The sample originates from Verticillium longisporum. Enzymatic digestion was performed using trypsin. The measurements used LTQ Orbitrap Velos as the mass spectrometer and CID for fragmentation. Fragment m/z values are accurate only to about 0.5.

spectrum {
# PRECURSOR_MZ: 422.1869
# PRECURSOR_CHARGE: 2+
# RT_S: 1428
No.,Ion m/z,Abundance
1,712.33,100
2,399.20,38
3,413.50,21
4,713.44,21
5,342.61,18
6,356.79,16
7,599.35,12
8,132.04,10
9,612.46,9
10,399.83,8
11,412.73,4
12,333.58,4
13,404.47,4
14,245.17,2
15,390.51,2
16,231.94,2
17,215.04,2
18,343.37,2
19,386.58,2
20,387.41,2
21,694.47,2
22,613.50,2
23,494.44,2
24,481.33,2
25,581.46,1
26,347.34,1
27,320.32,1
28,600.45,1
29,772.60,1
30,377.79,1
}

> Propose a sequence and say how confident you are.
AC(+57.02)DHDII, almost certain

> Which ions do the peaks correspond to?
[(132.04, "y1 +I"), (245.17, "y2 +I"), (612.46, "y5 +DHD"), (231.94, "b2 +AC(+57.02)"), (599.35, "b5 +DHD"), (712.33, "b6 +I"), (356.79, "b6++"), (215.04, "b2-NH3"), (413.50, "precursor-H2O++"), (600.45, "b5 13C"), (613.50, "y5 13C"), (713.44, "b6 13C")]

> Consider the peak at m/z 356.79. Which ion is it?
The peak at m/z 356.79 is the ion b6++, which here means the first 6 residues (ACDHDI), charge 2+.